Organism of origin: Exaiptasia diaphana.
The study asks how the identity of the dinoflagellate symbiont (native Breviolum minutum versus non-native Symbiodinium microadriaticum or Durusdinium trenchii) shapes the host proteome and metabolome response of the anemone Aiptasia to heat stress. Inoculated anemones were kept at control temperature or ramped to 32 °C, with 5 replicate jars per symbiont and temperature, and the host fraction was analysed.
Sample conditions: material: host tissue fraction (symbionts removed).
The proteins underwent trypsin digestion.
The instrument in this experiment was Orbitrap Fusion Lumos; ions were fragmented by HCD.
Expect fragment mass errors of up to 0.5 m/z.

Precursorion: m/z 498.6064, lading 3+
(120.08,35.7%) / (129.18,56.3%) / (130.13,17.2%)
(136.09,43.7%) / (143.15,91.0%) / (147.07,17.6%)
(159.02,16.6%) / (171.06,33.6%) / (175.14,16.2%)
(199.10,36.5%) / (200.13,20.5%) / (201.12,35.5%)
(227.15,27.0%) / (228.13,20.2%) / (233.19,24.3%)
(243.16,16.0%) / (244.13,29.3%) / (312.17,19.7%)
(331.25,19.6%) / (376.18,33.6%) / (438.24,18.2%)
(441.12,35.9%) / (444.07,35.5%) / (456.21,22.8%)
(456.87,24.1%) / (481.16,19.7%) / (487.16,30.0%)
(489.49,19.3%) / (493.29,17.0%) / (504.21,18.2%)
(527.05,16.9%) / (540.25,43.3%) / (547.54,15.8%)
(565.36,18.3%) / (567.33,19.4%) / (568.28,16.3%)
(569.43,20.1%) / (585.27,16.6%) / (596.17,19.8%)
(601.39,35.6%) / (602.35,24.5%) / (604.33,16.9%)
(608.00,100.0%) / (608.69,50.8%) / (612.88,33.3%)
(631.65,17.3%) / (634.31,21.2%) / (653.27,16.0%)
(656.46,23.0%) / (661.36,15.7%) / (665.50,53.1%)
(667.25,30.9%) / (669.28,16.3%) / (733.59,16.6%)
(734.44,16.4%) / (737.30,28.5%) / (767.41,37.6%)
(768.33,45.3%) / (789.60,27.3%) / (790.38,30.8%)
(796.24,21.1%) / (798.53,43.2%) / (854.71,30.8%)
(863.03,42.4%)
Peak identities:
ion	m/z
immonium F	120.08
y1-18	129.18
immonium Y	136.09
y1	147.07
b3(2+)	171.06
y3	376.18
b4	438.24
y4	504.21
b5-18	567.33
b5	585.27
y10(2+)	634.31
y5	667.25
y6	796.24
Shortlist:
1. VKLPFIEYQGD[Carbamidomethyl]K	70%
Measured neutral mass: 1492.797 Da